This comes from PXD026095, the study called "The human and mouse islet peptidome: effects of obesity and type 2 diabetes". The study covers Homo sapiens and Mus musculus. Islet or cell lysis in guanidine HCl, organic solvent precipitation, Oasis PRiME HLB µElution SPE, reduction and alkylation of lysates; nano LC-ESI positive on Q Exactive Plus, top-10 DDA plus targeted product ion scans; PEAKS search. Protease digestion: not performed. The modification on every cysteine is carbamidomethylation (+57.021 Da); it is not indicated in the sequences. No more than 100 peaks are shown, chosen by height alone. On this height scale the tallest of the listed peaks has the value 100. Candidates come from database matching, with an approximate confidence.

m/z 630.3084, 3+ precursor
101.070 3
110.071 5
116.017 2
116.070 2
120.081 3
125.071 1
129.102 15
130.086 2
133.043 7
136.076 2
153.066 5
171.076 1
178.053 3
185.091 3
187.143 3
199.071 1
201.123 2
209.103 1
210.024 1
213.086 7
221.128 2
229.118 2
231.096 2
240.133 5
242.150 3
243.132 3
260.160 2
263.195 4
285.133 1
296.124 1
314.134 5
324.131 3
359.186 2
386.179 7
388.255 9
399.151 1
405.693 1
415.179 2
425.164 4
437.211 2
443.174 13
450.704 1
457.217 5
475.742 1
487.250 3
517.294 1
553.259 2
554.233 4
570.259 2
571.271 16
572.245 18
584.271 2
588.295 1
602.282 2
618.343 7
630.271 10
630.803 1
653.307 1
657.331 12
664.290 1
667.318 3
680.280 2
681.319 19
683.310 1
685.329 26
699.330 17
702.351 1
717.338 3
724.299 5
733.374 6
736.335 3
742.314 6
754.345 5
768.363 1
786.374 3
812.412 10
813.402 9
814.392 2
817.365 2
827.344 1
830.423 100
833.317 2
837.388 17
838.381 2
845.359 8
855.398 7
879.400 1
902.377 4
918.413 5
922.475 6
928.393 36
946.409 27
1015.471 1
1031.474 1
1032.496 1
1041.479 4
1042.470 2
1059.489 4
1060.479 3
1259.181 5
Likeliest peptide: TFHADICTLPDTEKQI, high
Modified residues: only the fixed ones
Formula: C82H129N21O28S
Explained intensity: 69%
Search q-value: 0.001
Taxon: Bos taurus
Order not shown by the fragments: T1-H3
Matched peaks:
y7 830.423
b8-18 928.393
b8 946.409
b6 685.329
b5 572.245
int. PDTEKQ 699.330
int. PDTEK 571.271
int. PDTE 443.174
a6 657.331
y7-18 812.412
y3 388.255
y7-17 813.402
b7 845.359
b3 386.179
int. PD 213.086
y5 618.343
imm C(cam) 133.043
y6 733.374
int. PDT 314.134
b4 457.217
imm H 110.071
a8 918.413
b9-18 1041.479
b5-18 554.233
b9 1059.489
b6-18 667.318
int. HAD 324.131
y2-18 242.150
imm F 120.081
y2-17 243.132
int. TEKQ 487.250
int. PD-28 185.091
imm Q 101.070
y2 260.160
a2 221.128
int. DI 229.118
int. DI-28 201.123
int. HADI 437.211
a7 817.365
int. TE 231.096
y4 517.294
int. HA 209.103
int. FH 285.133
int. PDT-18 296.124
b15^2+ 879.400
b7-18 827.344